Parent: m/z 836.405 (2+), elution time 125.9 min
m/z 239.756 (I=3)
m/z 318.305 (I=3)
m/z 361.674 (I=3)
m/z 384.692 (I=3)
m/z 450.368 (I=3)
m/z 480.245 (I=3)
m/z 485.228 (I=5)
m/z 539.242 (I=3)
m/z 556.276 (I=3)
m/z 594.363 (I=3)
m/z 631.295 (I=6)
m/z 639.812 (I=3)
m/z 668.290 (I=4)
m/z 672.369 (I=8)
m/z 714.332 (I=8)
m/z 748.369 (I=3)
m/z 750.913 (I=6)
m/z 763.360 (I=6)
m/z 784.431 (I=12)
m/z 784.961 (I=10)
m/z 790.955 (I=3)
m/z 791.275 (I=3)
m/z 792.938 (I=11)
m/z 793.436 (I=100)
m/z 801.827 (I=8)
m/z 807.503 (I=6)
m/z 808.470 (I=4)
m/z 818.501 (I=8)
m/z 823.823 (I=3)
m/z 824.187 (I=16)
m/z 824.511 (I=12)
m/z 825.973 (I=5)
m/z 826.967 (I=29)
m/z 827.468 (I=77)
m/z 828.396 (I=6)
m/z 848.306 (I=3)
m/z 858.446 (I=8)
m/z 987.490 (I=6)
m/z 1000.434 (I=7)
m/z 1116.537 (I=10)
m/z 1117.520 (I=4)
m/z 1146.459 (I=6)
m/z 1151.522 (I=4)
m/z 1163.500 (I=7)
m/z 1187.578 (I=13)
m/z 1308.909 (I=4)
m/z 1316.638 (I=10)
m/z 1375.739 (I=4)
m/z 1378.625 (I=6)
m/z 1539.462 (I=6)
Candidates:
1. NLQEAEEWYKSKF [0.99]
Monoisotopic mass: 1670.7940 Da | Share of listed intensity explained: 19% | Bond coverage: 7 of 12 | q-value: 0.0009 | Source protein: Vimentin (VIM, P08670) | Position in protein: 283-295 | Neutral mass: 1670.795 Da
Labelled peaks: 485.23 (b4); 539.24 (b5-NH3); 556.28 (b5); 668.29 (b6-NH3); 672.37 (y5); 714.33 (y11-NH3²⁺); 858.45 (y6); 987.49 (y7); 1000.43 (b8); 1116.54 (y8); 1146.46 (b9-NH3); 1163.50 (b9); 1187.58 (y9); 1378.63 (b11)

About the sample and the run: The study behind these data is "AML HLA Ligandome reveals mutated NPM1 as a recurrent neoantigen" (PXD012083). The sample was prepared from Homo sapiens. Sample details: material: peripheral blood mononuclear cells; clinical group: acute myeloid leukemia; extract: HLA-bound peptides (immunoprecipitation). Note that the peptides were measured with no protease digestion. Fragmented by CID.